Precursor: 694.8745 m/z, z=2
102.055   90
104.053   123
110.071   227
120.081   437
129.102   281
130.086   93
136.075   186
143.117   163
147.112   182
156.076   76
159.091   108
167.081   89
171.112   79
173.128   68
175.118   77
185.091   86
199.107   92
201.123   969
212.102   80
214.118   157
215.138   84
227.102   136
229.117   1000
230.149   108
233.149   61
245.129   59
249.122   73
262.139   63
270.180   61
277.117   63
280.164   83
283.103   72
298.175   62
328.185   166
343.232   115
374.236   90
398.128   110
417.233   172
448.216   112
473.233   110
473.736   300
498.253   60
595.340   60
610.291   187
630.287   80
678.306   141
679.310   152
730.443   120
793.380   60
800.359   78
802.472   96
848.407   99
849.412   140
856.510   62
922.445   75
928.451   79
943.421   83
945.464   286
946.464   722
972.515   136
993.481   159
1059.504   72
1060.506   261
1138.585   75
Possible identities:
  TKLPSLSNMPSLT (65%)
  none of these (35%)
Measured neutral mass: 1387.734 Da
Fragment annotation: 233.149 (y2), 417.233 (y4), 230.149 (b2), 343.232 (b3), 972.515 (b9), 102.055 (y1-H2O), 215.138 (y2-H2O), 1138.585 (b11-H2O), 104.053 (Imm-M)

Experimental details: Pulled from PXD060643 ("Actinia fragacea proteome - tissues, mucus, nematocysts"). Sample organism: Actinia fragacea. Sample details: extract: SDT buffer protein extract, trypsin digest. Digestion: trypsin. The instrument was Q Exactive HF, and the fragmentation method was HCD.